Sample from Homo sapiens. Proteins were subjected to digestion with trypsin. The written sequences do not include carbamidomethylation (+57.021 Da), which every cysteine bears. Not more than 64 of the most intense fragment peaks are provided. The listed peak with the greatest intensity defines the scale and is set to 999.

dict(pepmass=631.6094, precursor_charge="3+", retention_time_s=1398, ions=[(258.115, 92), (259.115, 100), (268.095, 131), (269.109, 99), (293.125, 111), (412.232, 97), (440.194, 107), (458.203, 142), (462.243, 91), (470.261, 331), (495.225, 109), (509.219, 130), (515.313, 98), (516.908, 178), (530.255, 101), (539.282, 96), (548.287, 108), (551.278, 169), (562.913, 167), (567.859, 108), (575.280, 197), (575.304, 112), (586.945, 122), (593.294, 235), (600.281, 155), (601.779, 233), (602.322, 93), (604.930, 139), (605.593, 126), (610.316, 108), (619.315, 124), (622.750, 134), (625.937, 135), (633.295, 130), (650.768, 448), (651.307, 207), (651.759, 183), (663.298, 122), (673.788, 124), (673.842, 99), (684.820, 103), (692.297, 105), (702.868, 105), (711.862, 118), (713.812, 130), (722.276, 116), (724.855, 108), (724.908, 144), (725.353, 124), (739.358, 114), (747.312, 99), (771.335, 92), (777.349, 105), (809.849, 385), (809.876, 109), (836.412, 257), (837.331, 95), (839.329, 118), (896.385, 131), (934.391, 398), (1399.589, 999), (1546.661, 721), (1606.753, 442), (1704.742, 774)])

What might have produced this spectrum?
TSSAFVGKT(ph)PEAS(ph)PEPK (99%)

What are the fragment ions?
470.261 (y4) | 837.331 (y7 +EAS(ph)) | 934.391 (y8 +P) | 650.768 (y11 2+ +GKT(ph)) | 1399.589 (y12 +V) | 1546.661 (y13 +F) | 1704.742 (y15 +SA) | 896.385 (y16 2+ +S) | 593.294 (b6) | 539.282 (y5-H3PO4) | 610.316 (y6-H3PO4) | 739.358 (y7-H3PO4) | 836.412 (y8-H3PO4) | 509.219 (y9-H3PO4 2+) | 601.779 (y11-H3PO4 2+) | 651.307 (y12-H3PO4 2+) | 724.855 (y13-H3PO4 2+) | 1606.753 (y15-H3PO4) | 575.280 (b6-H2O) | 663.298 (b13-H3PO4 2+) | 625.937 (p-NH3 3+) | 725.353 (y13-H3PO4 2+ isotope)

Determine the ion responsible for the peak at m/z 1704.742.
m/z: 1704.742 | Ion: y15 | Description: the last 15 residues (SAFVGKTPEASPEPK), charge 1+

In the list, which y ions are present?
y4, y7, y8, y11, y12, y13, y15 and y16.

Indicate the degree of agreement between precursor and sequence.
Calculation gives m/z 631.6075, hence an error of +3.0 ppm.

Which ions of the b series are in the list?
b6.